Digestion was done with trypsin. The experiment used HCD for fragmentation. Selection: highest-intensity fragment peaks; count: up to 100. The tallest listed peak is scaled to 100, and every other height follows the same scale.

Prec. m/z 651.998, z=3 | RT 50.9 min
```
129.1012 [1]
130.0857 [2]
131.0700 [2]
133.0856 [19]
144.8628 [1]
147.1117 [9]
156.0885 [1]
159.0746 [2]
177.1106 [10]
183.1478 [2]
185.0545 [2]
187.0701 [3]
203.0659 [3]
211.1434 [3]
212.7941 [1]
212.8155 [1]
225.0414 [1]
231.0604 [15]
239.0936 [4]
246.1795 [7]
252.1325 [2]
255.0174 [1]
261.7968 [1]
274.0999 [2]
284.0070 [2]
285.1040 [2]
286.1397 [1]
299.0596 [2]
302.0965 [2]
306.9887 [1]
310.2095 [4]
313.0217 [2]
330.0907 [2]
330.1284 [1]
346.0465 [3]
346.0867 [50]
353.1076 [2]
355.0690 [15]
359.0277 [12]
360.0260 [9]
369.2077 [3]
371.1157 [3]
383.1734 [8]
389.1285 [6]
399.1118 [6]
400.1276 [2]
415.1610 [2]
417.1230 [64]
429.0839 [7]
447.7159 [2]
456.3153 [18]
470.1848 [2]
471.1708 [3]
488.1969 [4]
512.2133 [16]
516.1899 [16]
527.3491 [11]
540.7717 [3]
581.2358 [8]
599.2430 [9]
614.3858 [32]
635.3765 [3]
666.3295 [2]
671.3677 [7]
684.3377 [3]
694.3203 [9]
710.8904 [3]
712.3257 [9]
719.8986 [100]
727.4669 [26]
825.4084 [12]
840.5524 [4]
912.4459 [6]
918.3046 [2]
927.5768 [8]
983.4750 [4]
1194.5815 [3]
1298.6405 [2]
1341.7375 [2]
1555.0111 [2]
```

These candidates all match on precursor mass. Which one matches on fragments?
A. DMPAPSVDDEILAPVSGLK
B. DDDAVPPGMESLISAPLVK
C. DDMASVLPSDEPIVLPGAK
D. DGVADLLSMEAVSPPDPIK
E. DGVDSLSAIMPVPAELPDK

B
Counting the matched b and y ions gives 4 for A, 15 for B, 2 for C, 1 for D and 1 for E.

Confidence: firm, 99%
Identified fragments: y1+ 147.11, y2+ 246.18, y4+ 456.32, y5+ 527.35, y6+ 614.39, y7+ 727.47, y8+ 840.55, y9+ 927.58, y13+ 1341.74, y13++ 671.37, y14++ 719.90, b2+ 231.06, b3+ 346.09, b4+ 417.12, b5+ 516.19, y1-H2O+ 129.10, y1-NH3+ 130.09, y14-H2O++ 710.89, b4-H2O+ 399.11, a2+ 203.07, a4+ 389.13, a5+ 488.20, internal SA 159.07, internal PL-CO 183.15, internal DA 187.07, internal PL 211.14, internal PPG 252.13, internal DAV 286.14, internal DDA 302.10, internal PLV 310.21, internal PPGM 383.17, internal PGME 415.16, internal PPGME 512.21, internal PPGMES 599.24